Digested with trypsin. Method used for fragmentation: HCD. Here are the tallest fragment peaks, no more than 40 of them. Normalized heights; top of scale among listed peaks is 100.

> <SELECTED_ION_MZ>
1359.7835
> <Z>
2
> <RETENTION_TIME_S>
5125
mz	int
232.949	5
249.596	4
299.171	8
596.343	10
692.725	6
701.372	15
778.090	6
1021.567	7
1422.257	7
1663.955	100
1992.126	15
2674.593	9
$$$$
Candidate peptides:
- LANITTINTLPPTLLSAGILPQMVAR (60%)
Neutral mass: 2717.552 Da
Peak annotations: 1663.955 -> b16 | 1992.126 -> y19 | 701.372 -> y6 | 596.343 -> b6-18 | 299.171 -> b3